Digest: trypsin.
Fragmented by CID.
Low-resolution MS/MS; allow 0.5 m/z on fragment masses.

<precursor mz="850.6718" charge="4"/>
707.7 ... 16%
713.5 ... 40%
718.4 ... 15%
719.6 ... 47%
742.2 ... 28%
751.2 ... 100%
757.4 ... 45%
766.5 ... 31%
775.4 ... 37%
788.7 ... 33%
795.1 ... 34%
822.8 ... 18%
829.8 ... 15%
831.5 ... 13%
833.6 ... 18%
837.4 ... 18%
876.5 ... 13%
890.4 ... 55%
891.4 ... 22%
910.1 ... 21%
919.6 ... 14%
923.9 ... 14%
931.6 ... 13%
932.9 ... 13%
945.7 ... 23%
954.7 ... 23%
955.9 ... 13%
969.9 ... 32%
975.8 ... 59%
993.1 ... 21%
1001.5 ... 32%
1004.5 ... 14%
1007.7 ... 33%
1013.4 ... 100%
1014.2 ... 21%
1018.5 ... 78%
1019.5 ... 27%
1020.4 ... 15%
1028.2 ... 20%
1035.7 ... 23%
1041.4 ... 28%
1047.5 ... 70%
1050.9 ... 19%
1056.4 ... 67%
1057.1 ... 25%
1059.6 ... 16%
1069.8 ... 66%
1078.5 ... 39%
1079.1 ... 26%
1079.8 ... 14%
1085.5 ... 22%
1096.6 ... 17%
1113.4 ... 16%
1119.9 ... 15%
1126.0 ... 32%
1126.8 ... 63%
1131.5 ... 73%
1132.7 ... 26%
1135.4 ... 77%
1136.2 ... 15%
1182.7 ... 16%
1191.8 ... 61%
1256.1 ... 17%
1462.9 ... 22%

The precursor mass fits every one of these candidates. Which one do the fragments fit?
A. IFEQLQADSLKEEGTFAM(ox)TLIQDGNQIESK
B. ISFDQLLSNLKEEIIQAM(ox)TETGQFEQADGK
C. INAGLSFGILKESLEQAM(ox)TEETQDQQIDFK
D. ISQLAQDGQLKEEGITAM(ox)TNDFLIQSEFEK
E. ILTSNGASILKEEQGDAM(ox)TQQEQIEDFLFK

Selected: A, IFEQLQADSLKEEGTFAM(ox)TLIQDGNQIESK. Matched b and y ion counts: 19 for A, 7 for B, 3 for C, 4 for D and 1 for E.

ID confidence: 0.99
Identified fragments: 718.4 [y6], 775.4 [y7 +G], 890.4 [y8 +D], 1018.5 [y9 +Q], 1131.5 [y10 +I], 1047.5 [y28(3+)], 766.5 [b13(2+)], 795.1 [b14(2+) +G], 954.7 [b17(2+) +TFA], 1028.2 [b18(2+) +M(ox)], 1078.5 [b19(2+) +T], 1135.4 [b20(2+) +L], 1191.8 [b21(2+) +I], 1256.1 [b22(2+) +Q], 1462.9 [b26(2+)], 910.1 [b16-H2O(2+)], 1182.7 [b21-H2O(2+)], 945.7 [b17-H2O(2+) or b8], 1004.5 [a9 or y27(3+)], 891.4 [y8 M+1], 1019.5 [y9 M+1], 1132.7 [y10 M+1]